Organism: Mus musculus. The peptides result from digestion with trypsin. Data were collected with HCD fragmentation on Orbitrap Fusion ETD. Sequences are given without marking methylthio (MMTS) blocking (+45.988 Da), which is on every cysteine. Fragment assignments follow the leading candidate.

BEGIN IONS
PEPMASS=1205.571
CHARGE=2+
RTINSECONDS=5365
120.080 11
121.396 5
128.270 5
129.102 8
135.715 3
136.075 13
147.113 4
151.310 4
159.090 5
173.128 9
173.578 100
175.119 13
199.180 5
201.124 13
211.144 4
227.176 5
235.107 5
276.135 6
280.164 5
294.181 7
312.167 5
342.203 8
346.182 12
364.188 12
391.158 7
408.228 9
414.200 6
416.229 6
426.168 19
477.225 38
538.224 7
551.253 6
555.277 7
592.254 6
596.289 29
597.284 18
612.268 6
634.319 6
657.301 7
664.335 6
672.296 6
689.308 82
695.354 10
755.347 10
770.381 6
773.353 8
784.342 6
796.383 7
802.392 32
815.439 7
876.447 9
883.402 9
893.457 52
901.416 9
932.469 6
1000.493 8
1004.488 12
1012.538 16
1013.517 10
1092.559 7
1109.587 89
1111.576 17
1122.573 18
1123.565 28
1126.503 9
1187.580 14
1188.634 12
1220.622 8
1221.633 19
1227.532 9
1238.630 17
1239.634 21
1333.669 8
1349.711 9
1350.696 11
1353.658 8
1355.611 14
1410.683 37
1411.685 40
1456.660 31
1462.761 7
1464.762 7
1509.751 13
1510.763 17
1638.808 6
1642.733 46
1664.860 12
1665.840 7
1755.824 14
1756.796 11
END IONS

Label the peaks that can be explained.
{"y1": 175.12, "y3": 346.18, "y4": 477.23, "y5": 592.25, "y6": 689.31, "y7": 802.39, "y9": 1012.54, "y10": 1109.59, "y11": 1238.63, "y12": 1353.66, "y13": 1410.68, "y14": 1509.75, "b2": 201.12, "b3": 364.19, "b6": 773.35, "b7": 901.42, "b8": 1000.49, "y10-NH3": 1092.56, "y11-H2O": 1220.62, "b6-H2O": 755.35, "b7-H2O": 883.40, "a2": 173.13, "internal YFD": 426.17, "Imm-F": 120.08, "Imm-Y": 136.08, "y11 13C": 1239.63, "y13 13C": 1411.69, "y14 13C": 1510.76}

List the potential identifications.
#1 TVYFDFQVGDEPPILPDMGNR [0.99]
Probably mixed in: LLDFGSLSNLQVTQPTVGMNFK/2 at m/z 1205.13, with y1 147.11, b2 227.18, y2 294.18, b3 342.20, y3 408.23, y5 596.29, y6 695.35, y8 893.46, y10 1122.57, b11 1188.63, y11 1221.63